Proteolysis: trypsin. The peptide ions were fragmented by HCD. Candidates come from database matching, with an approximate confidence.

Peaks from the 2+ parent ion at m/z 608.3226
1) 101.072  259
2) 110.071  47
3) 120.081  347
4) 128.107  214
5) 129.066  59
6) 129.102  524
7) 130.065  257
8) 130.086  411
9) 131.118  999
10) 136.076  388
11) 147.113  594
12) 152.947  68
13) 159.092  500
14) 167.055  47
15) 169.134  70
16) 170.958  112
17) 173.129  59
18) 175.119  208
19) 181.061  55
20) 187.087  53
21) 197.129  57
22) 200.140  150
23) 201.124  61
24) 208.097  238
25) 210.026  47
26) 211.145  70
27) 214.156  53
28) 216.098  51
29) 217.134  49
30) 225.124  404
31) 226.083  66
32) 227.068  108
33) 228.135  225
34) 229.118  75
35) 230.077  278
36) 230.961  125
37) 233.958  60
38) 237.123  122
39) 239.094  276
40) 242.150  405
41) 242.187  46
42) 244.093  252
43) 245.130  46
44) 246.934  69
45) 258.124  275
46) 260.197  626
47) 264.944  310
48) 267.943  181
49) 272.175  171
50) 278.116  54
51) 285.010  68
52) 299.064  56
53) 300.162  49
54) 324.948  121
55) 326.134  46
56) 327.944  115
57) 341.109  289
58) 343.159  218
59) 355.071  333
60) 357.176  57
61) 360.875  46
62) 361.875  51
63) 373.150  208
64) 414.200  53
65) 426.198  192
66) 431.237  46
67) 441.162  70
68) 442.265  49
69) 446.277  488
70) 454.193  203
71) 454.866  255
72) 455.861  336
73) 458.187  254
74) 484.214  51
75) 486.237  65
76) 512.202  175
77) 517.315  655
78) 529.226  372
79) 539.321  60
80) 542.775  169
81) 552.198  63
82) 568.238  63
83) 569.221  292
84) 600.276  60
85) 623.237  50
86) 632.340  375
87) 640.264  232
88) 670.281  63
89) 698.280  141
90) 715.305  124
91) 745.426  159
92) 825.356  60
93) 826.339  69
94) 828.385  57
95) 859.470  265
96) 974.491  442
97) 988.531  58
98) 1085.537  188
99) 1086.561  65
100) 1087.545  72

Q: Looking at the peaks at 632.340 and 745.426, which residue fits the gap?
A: For a gap of 113.086, the match is leucine or isoleucine (L/I), with residue mass 113.084.

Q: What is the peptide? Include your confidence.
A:
#1 IQDNLDAWLK (almost certain, 99%)

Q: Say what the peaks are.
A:
imm(Q): 101.072
y(1)-H2O: 129.102
y(1)-NH3: 130.086
y(1): 147.113
imm(W): 159.092
a(2): 214.156
b(2)-NH3: 225.124
b(2): 242.150
y(2)-H2O: 242.187
y(2): 260.197
internal-DNL: 343.159
b(3): 357.176
internal-DAW: 373.150
internal-NLDA: 414.200
y(3): 446.277
b(4)-NH3: 454.193
internal-DNLD: 458.187
internal-LDAW: 486.237
y(4): 517.315
y(9)-H2O^2+: 542.775
y(5): 632.340
y(6): 745.426
y(7): 859.470
y(8): 974.491
y(9)-NH3: 1085.537

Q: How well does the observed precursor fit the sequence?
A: The mass error is +0.9 ppm, as the calculated m/z is 608.3220.

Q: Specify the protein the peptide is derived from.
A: Dynein axonemal heavy chain 3 (DNAH3, Q8TD57), residues 1076 to 1085.

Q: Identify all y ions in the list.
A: y1, y2, y3, y4, y5, y6, y7 and y8.